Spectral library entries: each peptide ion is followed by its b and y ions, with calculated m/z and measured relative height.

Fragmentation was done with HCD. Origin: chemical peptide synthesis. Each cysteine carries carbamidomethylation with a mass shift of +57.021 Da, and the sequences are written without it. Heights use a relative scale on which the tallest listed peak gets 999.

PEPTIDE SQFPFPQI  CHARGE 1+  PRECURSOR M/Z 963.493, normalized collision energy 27
216.098 100 b2
260.160 30 y2
357.213 999 y3
363.166 120 b3
460.219 60 b4
504.282 60 y4
601.334 430 y5
607.287 60 b5
704.340 10 b6
748.403 160 y6
832.399 20 b7

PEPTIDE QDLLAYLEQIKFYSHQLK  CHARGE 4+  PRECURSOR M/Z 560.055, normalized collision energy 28
147.113 41 y1
244.093 144 b2
260.197 41 y2
263.161 21 y4++
306.677 21 y5++
357.177 134 b3
388.208 10 y6++
388.255 41 y3
461.743 31 y7++
470.261 51 b4
474.258 51 y11+++
511.952 278 y12+++
525.314 62 y4
525.790 103 y8++
541.298 103 b5
566.307 484 y13+++
582.332 144 y9++
589.986 402 y14+++
612.346 103 y5
627.680 103 y15+++
646.362 258 y10++
658.366 21 b11++
665.375 21 y16+++
697.702 10 b17+++
704.361 93 b6
710.883 927 y11++
767.425 999 y12++
775.410 82 y6
817.445 21 b7
848.956 453 y13++
884.475 360 y14++
922.478 124 y7
941.017 72 y15++
1050.573 62 y8
1163.657 21 y9

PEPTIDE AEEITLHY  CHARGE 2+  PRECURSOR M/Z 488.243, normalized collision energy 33
182.081 70 y1
201.087 719 b2
267.140 20 y4++
319.140 999 y2
323.682 20 y5++
330.130 170 b3
432.224 190 y3
533.272 400 y4
646.356 240 y5
775.398 290 y6
904.441 30 y7

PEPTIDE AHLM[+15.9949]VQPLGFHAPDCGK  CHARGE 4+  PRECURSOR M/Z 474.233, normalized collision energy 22
235.115 30 b4++
284.649 40 b5++
322.187 10 b3
348.679 100 b6++
364.165 30 y3
392.674 10 y7++
400.194 90 y11+++
469.223 190 b4
494.719 100 y9++
551.261 50 y10++
568.291 150 b5
576.245 40 y5
599.787 999 y11++
647.282 20 y6
696.350 40 b6
784.341 10 y7

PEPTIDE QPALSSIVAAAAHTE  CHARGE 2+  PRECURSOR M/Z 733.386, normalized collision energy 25
148.060 140 y1
226.119 60 b2
249.108 60 y2
297.156 80 b3
386.167 380 y3
410.240 80 b4
457.204 240 y4
528.241 370 y5
584.304 40 b6
585.312 40 y12++
599.278 350 y6
609.336 50 b13++
620.830 30 y13++
659.859 100 b14++
669.357 110 y14++
670.315 739 y7
769.384 999 y8
796.456 20 b8
882.468 330 y9
969.500 609 y10
1056.532 819 y11
1080.605 30 b12
1169.616 110 y12
1240.653 130 y13

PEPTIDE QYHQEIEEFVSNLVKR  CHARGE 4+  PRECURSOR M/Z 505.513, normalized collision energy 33
175.119 190 y1
258.187 20 y4++
303.214 160 y2
315.208 60 y5++
321.531 20 y8+++
343.648 70 b5++
358.724 360 y6++
400.190 10 b6++
402.282 230 y3
408.259 320 y7++
429.188 110 b3
481.793 280 y8++
515.366 170 y4
529.233 10 b8++
546.314 160 y9++
557.247 40 b4
610.835 140 y10++
629.409 250 y5
667.377 30 y11++
686.289 220 b5
716.441 999 y6
799.373 50 b6
815.510 280 y7
928.416 30 b7
962.578 130 y8
1057.458 30 b8
1091.621 30 y9

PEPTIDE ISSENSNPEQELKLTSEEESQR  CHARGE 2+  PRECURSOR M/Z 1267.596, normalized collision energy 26
175.119 101 y1
390.210 190 y3
531.241 114 b5
648.295 164 y5
732.316 240 b7
777.337 215 y6
864.369 531 y7
901.942 303 y15++
958.963 152 y16++
965.417 986 y8
1002.479 240 y17++
1059.501 367 y18++
1078.501 999 y9
1167.538 278 y20++
1206.596 582 y10
1211.054 316 y21++
1319.680 379 y11
1328.596 164 b12
1448.723 202 y12
1456.691 152 b13
1569.776 354 b14
1576.781 164 y13
1670.823 139 b15
1802.877 645 y15
1886.898 114 b17

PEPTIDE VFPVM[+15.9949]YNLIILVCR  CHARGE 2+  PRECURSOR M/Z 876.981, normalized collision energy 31
175.119 110 y1
247.144 170 b2
335.150 220 y2
434.218 200 y3
547.302 390 y4
590.301 30 b5
655.852 100 y10++
660.386 569 y5
753.912 999 y12++
773.470 500 y6
827.446 230 y13++
886.554 300 y7
1000.597 480 y8
1163.661 559 y9
1310.696 320 y10
1409.764 100 y11
1506.817 160 y12

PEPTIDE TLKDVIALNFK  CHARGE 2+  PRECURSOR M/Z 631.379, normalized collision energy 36
147.113 340 y1
215.139 180 b2
294.181 529 y2
343.234 30 b3
408.224 649 y3
458.261 360 b4
521.308 450 y4
524.313 410 y9++
557.329 180 b5
558.327 30 b10++
580.856 20 y10++
592.345 709 y5
670.413 70 b6
705.429 579 y6
741.451 120 b7
804.498 430 y7
854.535 60 b8
919.525 999 y8
968.578 20 b9
1047.620 539 y9

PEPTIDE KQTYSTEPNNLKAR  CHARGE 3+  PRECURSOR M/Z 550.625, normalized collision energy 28
175.119 40 y1
244.171 10 y4++
246.156 70 y2
257.161 70 b2
301.193 40 y5++
358.208 60 b3
374.251 160 y3
406.741 999 y7++
471.262 30 y8++
487.335 80 y4
521.272 50 b4
521.786 50 y9++
565.302 150 y10++
601.378 90 y5
608.304 30 b5
646.833 90 y11++
697.357 250 y12++
709.352 70 b6
715.421 60 y6
761.386 140 y13++
812.474 280 y7
838.394 160 b7
941.516 20 y8
1042.564 20 y9
1049.490 10 b9
1129.596 30 y10
1163.533 10 b10

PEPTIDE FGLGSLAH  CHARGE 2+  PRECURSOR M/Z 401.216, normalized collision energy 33
156.077 999 y1
205.097 210 b2
227.114 340 y2
340.198 40 y3
427.230 60 y4
484.251 300 y5
597.336 90 y6
654.357 190 y7

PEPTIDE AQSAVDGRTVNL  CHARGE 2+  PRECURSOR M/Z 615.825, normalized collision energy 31
132.102 30 y1
200.103 699 b2
246.145 170 y2
287.135 210 b3
358.172 120 b4
437.243 20 y8++
443.723 20 b9++
457.241 50 b5
572.267 20 b6
602.362 10 y5
659.383 310 y6
774.410 609 y7
785.390 20 b8
873.479 440 y8
886.438 30 b9
944.516 380 y9
985.506 130 b10
1031.548 999 y10
1099.549 10 b11